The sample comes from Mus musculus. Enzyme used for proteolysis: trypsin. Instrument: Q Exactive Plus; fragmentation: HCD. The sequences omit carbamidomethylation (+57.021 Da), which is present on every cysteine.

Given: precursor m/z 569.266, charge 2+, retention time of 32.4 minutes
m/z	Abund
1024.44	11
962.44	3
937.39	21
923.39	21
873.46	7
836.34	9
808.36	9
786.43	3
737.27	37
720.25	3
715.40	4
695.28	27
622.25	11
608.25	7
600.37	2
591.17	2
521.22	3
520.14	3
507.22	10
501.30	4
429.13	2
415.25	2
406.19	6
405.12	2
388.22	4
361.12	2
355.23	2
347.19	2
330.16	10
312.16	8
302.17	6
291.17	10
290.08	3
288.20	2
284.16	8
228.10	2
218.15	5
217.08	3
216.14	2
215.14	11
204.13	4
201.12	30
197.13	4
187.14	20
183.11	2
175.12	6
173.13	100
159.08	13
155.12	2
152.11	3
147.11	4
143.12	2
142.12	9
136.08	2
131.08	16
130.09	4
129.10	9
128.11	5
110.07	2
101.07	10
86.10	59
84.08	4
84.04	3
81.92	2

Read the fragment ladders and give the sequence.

The precursor has m/z 569.266 and charge 2+, which gives a neutral mass of 1136.517 Da.

From the C-terminus, the y series, with water plus one proton (19.018) as its origin:
y1 147.11: +128.09 = K
y2 204.13: +57.02 = G
y3 291.17: +87.04 = S
y4 406.19: +115.02 = D
y5 521.22: +115.03 = D
y6 608.25: +87.03 = S
y7 695.28: +87.03 = S
y8 808.36: +113.08 = L/I
y9 923.39: +115.03 = a gap consistent with D
y10 1024.44: +101.05 = T
What is left from the last y ion to MH+: 113.08 = L/I

b series, N-terminal residue first, counted from a proton (1.007):
b2 215.14: +214.13 = a gap that may be L/I + T (this step gives no order)
b3 330.16: +115.02 = a gap consistent with D

What the steps support is LT[115.02]LSSDDSGK; they leave the rest open. L is written for L/I.

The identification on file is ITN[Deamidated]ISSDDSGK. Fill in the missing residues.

115.02: N[Deamidated], 115.027 by calculation
Total: 1136.520 Da calculated, 1136.517 Da from the precursor.

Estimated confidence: high, 99%
Fragment matches: 84.08 [Imm-K-NH3], 86.10 [Imm-L/I], 129.10 [y1-H2O], 130.09 [y1-NH3], 147.11 [y1], 187.14 [a2], 197.13 [b2-H2O], 204.13 [y2], 215.14 [b2], 291.17 [y3], 302.17 [a3], 312.16 [b3-H2O], 330.16 [b3], 405.12 [internal SSDD], 406.19 [y4], 521.22 [y5], 608.25 [y6], 695.28 [y7], 808.36 [y8], 923.39 [y9], 1024.44 [y10]